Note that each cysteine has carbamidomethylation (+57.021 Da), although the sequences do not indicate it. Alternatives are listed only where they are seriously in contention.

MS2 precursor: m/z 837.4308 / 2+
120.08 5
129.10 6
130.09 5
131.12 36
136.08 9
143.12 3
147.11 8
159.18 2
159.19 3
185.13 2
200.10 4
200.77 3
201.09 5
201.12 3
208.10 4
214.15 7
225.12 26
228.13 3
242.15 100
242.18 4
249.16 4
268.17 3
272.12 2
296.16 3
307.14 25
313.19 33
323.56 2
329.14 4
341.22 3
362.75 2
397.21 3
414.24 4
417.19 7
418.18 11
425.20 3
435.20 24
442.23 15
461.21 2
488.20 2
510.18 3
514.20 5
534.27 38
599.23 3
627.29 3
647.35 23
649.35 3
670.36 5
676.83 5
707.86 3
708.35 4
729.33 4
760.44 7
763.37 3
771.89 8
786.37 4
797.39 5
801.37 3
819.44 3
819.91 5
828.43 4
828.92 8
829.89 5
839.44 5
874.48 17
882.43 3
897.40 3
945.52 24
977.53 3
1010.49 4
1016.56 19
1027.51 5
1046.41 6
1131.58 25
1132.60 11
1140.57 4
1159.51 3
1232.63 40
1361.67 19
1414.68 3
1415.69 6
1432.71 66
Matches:
1. LQAETDAANLIVQCK 0.99
Calculated monoisotopic mass: 1672.8454 Da
Precursor mass error: +1.0 ppm
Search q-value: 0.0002
Species: Pristionchus pacificus
Precursor neutral mass: 1672.847 Da
Residues the ladder does not order: L1-Q2
Assignments:
- 129.10: y1-18
- 130.09: y1-17
- 147.11: y1
- 200.10: QA internal
- 201.09: AE internal
- 214.15: a2
- 225.12: b2-17
- 228.13: NL internal
- 242.15: b2
- 296.16: b3-17
- 307.14: y2
- 313.19: b3
- 329.14: QAE internal
- 341.22: NLI internal
- 414.24: a4
- 417.19: y3-18
- 418.18: y3-17
- 425.20: b4-17
- 435.20: y3
- 442.23: b4
- 534.27: y4
- 647.35: y5
- 707.86: y13-18^2+
- 708.35: y13-17^2+
- 729.33: b7
- 760.44: y6
- 771.89: y14-18^2+
- 828.43: parent-18^2+
- 828.92: parent-17^2+
- 874.48: y7
- 897.40: b9-17
- 945.52: y8
- 1010.49: b10-17
- 1016.56: y9
- 1027.51: b10
- 1131.58: y10
- 1232.63: y11
- 1361.67: y12
- 1415.69: y13-17
- 1432.71: y13

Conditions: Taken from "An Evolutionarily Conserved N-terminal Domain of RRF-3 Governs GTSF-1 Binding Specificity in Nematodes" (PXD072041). Species listed for the study: Caenorhabditis briggsae and Pristionchus pacificus. Conditions of this sample: material: whole animals (gravid adults); genotype: wild type; treatment: IgG control (rabbit IgG); time: adult; extract: immunoprecipitation. Proteins were subjected to digestion with trypsin. Fragmentation by HCD; spectra measured on Q Exactive Plus.